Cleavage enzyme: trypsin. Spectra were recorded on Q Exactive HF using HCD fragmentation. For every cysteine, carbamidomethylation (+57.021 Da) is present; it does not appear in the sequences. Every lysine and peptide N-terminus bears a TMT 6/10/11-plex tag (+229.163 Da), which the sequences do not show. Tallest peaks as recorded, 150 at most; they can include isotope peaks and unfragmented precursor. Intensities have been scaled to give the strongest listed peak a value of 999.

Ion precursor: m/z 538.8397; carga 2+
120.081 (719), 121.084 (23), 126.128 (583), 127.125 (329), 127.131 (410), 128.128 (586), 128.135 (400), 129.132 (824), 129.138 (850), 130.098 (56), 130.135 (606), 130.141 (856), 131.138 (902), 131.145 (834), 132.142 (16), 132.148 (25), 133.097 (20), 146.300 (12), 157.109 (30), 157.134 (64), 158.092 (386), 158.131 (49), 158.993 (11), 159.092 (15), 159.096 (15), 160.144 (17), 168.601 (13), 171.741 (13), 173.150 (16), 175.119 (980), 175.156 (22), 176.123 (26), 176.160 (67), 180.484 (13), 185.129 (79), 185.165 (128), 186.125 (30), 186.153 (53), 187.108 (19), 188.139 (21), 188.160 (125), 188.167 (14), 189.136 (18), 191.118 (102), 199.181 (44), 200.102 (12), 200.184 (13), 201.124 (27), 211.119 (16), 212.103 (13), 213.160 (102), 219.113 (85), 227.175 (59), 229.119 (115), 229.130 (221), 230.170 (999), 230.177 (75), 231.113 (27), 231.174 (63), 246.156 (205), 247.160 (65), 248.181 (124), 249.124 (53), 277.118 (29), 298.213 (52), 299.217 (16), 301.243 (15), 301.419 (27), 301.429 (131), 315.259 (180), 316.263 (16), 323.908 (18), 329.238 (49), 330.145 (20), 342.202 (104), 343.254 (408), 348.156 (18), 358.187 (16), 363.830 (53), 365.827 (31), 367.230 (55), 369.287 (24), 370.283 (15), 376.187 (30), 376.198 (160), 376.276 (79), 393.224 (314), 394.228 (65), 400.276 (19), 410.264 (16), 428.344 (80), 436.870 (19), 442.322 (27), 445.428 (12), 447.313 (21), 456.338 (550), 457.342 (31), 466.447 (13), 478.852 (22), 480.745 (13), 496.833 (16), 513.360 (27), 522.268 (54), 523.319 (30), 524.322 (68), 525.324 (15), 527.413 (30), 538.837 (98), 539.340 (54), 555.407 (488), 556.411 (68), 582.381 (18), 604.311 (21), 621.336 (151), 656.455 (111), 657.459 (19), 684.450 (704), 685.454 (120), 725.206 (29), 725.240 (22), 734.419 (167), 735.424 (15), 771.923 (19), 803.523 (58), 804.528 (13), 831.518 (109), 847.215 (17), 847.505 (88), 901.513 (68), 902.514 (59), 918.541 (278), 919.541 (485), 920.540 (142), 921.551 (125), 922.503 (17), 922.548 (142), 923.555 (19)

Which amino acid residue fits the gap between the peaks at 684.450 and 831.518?
Gap: 147.068 | Match: phenylalanine (F) | Residue mass: 147.068

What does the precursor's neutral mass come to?
Taking the proton mass 1.00728 off the m/z and then multiplying by 2 gives 1075.665 Da.

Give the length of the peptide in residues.
Number of residues: 7.

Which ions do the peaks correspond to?
120.08 F immonium
121.08 F immonium M+1
126.13 tag reporter
127.13 tag reporter
127.13 tag reporter
128.13 tag reporter
128.14 tag reporter
129.13 tag reporter
129.14 tag reporter
130.14 tag reporter
130.14 tag reporter
131.14 tag reporter
131.15 tag reporter
132.14 tag reporter M+1
132.15 tag reporter M+1
157.11 y1-H2O
158.09 y1-NH3
175.12 y1
176.12 y1 M+1
185.17 LV-CO internal
191.12 FA-CO internal
201.12 VE-CO internal
213.16 LV internal
219.11 FA internal
229.12 VE internal
229.13 y2-NH3
230.17 intact tag
231.17 intact tag M+1
246.16 y2
247.16 y2 M+1
249.12 EF-CO internal
277.12 EF internal
315.26 a1
316.26 a1 M+1
330.15 EFA-H2O internal
342.20 LVE internal
343.25 b1
348.16 EFA internal
376.19 VEF internal
376.20 y3-NH3
393.22 y3
394.23 y3 M+1
428.34 a2
456.34 b2
457.34 b2 M+1
522.27 y4
527.41 a3
538.84 prec²⁺
539.34 prec²⁺ M+1
555.41 b3
556.41 b3 M+1
604.31 y5-NH3
621.34 y5
656.46 a4
657.46 a4 M+1
684.45 b4
685.45 b4 M+1
734.42 y6
735.42 y6 M+1
803.52 a5
804.53 a5 M+1
831.52 b5

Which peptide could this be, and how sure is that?
- LLVEFAR (99%)

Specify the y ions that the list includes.
y1, y2, y3, y4, y5 and y6.

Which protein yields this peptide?
ATP-dependent RNA helicase DDX54 (Ddx54, Q8K4L0), residues 283 to 289.

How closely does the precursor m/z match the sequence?
Calculation gives m/z 538.8369, hence an error of +5.2 ppm.